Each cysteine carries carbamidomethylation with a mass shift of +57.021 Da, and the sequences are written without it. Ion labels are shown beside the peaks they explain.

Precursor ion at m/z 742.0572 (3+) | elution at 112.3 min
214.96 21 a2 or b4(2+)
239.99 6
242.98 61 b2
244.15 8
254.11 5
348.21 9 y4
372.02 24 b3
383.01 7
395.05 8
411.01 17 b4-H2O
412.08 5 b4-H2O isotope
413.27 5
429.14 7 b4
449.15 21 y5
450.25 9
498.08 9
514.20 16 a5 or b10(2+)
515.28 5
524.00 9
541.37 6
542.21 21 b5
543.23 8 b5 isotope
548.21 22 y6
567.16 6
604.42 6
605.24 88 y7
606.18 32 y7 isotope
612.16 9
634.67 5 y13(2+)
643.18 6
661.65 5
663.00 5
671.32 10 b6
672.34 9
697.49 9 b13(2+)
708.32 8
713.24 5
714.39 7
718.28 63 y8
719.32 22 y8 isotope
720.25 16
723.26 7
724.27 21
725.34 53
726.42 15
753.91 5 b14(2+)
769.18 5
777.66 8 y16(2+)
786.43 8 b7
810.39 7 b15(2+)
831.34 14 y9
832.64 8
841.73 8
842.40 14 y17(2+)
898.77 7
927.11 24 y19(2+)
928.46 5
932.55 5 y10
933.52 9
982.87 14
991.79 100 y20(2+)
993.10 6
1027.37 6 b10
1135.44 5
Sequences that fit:
1) LEEGLEDGLAHQTLLGVTGSGK	0.99
PTMs: none | Precursor error: +5.2 ppm | Explained intensity: 67% | Bonds covered: 15 of 21 | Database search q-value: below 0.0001 | Protein: UvrABC system protein B (uvrB, P0A8F9) | Location: 24-45 | Species: Escherichia coli | Neutral mass: 2223.150 Da

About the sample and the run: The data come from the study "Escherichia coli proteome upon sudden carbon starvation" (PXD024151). The specimen is from Escherichia coli. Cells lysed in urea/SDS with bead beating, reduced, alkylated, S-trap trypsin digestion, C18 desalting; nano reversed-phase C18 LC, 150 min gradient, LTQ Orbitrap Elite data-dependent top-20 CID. Experimental condition: material: cells. Cleavage enzyme: trypsin. Instrument = LTQ Orbitrap Elite; fragmentation = CID. Fragment tolerance: 0.5 m/z.